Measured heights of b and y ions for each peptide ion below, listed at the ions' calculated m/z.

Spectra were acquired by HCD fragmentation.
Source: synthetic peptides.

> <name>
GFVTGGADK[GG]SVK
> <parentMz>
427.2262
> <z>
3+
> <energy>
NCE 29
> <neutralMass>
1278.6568
147.113 (25) y1
205.097 (58) b2
246.181 (6) y2
304.166 (8) b3
333.213 (18) y3
345.693 (2) y5²⁺
381.211 (24) y6²⁺
405.213 (4) b4
409.722 (27) y7²⁺
438.233 (34) y8²⁺
462.235 (2) b5
488.757 (41) y9²⁺
538.291 (4) y10²⁺
575.351 (27) y4
690.378 (36) y5
761.415 (28) y6
818.437 (49) y7
875.458 (100) y8
976.506 (28) y9
$$$$

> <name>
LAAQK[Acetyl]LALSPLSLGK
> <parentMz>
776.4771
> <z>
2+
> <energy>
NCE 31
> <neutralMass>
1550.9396
147.113 (4) y1
185.128 (28) b2
204.134 (20) y2
256.166 (9) b3
317.218 (14) y3
384.224 (12) b4
404.250 (27) y4
426.271 (5) b8²⁺
517.334 (4) y5
554.330 (31) b5
584.869 (4) y11²⁺
614.387 (67) y6
648.898 (5) y12²⁺
667.414 (13) b6
684.417 (1) y13²⁺
701.419 (65) y7
738.451 (9) b7
814.503 (49) y8
851.535 (4) b8
885.540 (100) y9
938.567 (2) b9
998.624 (82) y10
1168.730 (43) y11
1296.789 (4) y12
1367.826 (5) y13
$$$$

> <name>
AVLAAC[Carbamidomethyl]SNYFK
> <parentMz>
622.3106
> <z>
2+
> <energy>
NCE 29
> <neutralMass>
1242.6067
147.113 (6) y1
171.113 (61) b2
284.197 (42) b3
294.181 (8) y2
355.234 (14) b4
409.679 (4) y6²⁺
426.271 (4) b5
445.197 (8) y7²⁺
457.245 (6) y3
480.716 (3) y8²⁺
537.258 (17) y9²⁺
571.287 (6) y4
658.320 (19) y5
818.350 (43) y6
889.387 (99) y7
960.424 (100) y8
1073.508 (58) y9
$$$$

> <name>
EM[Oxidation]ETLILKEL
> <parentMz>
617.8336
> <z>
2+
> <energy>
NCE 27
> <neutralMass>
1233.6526
132.102 (17) y1
261.145 (12) y2
277.085 (26) b2
389.239 (100) y3
406.128 (6) b3
487.765 (6) b8²⁺
502.324 (88) y4
507.176 (6) b4
552.286 (20) b9²⁺
615.408 (58) y5
620.260 (14) b5
728.492 (38) y6
733.344 (19) b6
829.539 (24) y7
846.428 (17) b7
958.582 (42) y8
1103.565 (8) b9
$$$$

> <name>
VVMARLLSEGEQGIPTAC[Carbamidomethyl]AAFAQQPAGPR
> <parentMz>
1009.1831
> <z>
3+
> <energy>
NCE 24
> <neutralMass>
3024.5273
175.119 (1) y1
199.144 (4) b2
272.172 (5) y2
329.193 (8) y3
400.230 (1) y4
486.257 (1) y9²⁺
497.283 (55) y5
557.323 (3) b5
593.318 (3) b11²⁺
625.342 (24) y6
637.309 (3) y12²⁺
657.348 (10) b12²⁺
670.407 (3) b6
685.858 (67) b13²⁺
742.401 (10) b14²⁺
753.400 (25) y7
771.878 (100) y15²⁺
783.491 (28) b7
824.437 (32) y8
828.420 (3) y16²⁺
856.930 (1) y17²⁺
870.523 (7) b8
920.960 (2) y18²⁺
971.506 (34) y9
992.503 (3) b19²⁺
999.566 (12) b9
1028.022 (5) b20²⁺
1042.543 (24) y10
1056.587 (3) b10
1101.556 (3) b21²⁺
1113.580 (14) y11
1137.074 (3) b22²⁺
1185.630 (9) b11
1201.104 (1) b23²⁺
1265.133 (5) b24²⁺
1273.611 (18) y12
1313.688 (6) b12
1344.648 (7) y13
1370.710 (25) b13
1445.695 (4) y14
1483.794 (92) b14
1542.748 (86) y15
1681.894 (2) b16
1752.931 (2) b17
$$$$